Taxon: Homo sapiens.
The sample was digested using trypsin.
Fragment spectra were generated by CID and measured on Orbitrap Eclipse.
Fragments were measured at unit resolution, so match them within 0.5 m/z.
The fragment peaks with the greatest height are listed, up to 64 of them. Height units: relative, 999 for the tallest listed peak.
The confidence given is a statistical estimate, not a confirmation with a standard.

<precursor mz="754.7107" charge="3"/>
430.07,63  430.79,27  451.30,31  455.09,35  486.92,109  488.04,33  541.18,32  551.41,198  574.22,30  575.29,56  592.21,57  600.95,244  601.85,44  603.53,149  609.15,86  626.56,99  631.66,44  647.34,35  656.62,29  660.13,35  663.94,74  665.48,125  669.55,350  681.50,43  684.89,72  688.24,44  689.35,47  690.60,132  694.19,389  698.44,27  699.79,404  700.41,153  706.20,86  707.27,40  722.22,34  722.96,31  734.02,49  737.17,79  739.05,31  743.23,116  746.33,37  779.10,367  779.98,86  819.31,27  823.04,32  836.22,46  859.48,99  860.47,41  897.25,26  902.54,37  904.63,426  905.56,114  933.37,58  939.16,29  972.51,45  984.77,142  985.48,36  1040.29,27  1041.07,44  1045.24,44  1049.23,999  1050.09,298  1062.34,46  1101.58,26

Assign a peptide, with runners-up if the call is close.
[TMTpro]-TPWGIIEVENLNHC[Carbamidomethyl]EF [confident, 99%]

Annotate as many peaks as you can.
455.09 → y3
592.21 → y4
706.20 → y5
819.31 → y6
933.37 → y7
1062.34 → y8
689.35 → b3
746.33 → b4
859.48 → b5
972.51 → b6
486.92 → b6^2
1101.58 → b7
551.41 → b7^2
600.95 → b8^2
665.48 → b9^2
779.10 → b11^2
904.63 → b13^2
984.77 → b14^2
1049.23 → b15^2
574.22 → y4-18
688.24 → y5-18
707.27 → y5 isotope
860.47 → b5 isotope

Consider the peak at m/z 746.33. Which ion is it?
For m/z 746.33, the assignment is b4: the first 4 residues (TPWG), charge 1+.

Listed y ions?
y3, y4, y5, y6, y7 and y8.

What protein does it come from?
Neuronal-specific septin-3 (SEPTIN3, Q9UH03), residues 282 to 297.